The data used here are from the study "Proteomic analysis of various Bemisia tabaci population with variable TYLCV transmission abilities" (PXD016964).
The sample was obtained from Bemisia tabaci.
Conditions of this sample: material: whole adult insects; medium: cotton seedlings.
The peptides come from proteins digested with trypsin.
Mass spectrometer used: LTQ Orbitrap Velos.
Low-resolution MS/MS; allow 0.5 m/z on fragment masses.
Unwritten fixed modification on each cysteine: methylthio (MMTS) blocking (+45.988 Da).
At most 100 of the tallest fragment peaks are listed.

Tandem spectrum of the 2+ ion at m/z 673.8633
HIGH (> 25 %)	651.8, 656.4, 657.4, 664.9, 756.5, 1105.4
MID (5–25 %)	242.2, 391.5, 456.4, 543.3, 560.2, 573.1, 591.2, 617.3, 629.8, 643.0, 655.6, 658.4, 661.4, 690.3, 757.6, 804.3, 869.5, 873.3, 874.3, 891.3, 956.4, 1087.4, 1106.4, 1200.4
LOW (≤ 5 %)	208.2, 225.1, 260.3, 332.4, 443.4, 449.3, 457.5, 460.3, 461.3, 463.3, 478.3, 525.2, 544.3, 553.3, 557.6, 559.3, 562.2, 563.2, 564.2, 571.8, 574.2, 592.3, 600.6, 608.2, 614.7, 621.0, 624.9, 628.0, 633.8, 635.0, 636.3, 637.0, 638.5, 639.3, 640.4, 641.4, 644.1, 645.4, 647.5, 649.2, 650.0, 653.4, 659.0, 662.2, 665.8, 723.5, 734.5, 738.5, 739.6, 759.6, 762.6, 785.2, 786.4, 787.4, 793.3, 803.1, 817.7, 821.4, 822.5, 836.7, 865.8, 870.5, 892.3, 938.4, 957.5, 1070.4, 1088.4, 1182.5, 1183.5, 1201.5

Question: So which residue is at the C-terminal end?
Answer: Lysine [K].

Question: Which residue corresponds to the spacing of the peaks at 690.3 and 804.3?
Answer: The gap is 114.0, which matches asparagine (N), residue mass 114.0.

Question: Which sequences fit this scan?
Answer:
- LQCSLVNSPVLK, 0.99

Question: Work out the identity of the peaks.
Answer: b2-NH3 = 225.1 | b2 or y2-H2O = 242.2 | y4 = 456.4 | y4 iso1 = 457.5 | y5 = 543.3 | y5 iso1 = 544.3 | a5 = 563.2 | b5-H2O = 573.1 | b5 = 591.2 | b5 iso1 = 592.3 | y11 2+ = 617.3 | y6-H2O = 639.3 | y6 = 657.4 | y6 iso1 = 658.4 | prec-H2O 2+ = 664.9 | b6 = 690.3 | y7 = 756.5 | y7 iso1 = 757.6 | b7-H2O = 786.4 | b7-NH3 = 787.4 | b7 = 804.3 | y8 = 869.5 | y8 iso1 = 870.5 | b8-H2O = 873.3 | b8 = 891.3 | b8 iso1 = 892.3 | y9 = 956.4 | y9 iso1 = 957.5 | b10-NH3 = 1070.4 | y10 = 1105.4 | y10 iso1 = 1106.4

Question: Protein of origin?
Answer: Achaete scute target 1 (BEMITA_LOCUS9083, A0A9P0F3G1), residues 135 to 146.

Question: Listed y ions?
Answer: y4, y5, y6, y7, y8, y9, y10 and y11.

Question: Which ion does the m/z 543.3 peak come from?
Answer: Ion: y5. m/z: 543.3. Corresponds to the last 5 residues (SPVLK), charge 1+.